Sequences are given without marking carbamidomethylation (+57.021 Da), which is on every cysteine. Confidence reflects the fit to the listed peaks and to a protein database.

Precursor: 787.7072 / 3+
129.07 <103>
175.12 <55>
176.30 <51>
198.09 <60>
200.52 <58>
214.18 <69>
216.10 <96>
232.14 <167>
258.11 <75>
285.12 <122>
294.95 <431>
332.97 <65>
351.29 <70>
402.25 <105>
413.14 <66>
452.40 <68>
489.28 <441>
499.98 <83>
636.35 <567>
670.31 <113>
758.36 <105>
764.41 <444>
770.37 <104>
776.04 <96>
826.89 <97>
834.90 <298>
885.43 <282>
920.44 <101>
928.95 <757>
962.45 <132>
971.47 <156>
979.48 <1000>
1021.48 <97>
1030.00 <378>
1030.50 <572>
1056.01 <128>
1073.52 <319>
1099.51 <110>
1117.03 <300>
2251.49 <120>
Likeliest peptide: GASSTTSTGRSSQSSSQQFSGIGR [firm]
Modifications: none; Calculated monoisotopic mass: 2360.0953 Da; Mass error: +1.9 ppm; Explained intensity: 62%; Bonds covered: 12 of 23; From protein: Probable ATP-dependent RNA helicase DDX17 (DDX17, Q92841)
Fragment ions:
  129.07 b2
  175.12 y1
  198.09 b3-H2O
  216.10 b3
  232.14 y2
  285.12 b4-H2O
  402.25 y4
  489.28 y5
  636.35 y6
  764.41 y7
  834.90 y16++
  885.43 y17++
  920.44 y18-NH3++
  928.95 y18++
  1021.48 y20-NH3++
  1030.00 y20++
  1030.50 y20++ isotope
  1073.52 y21++
  1117.03 y22++

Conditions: The sample material stems from Homo sapiens. The data were collected using HCD fragmentation.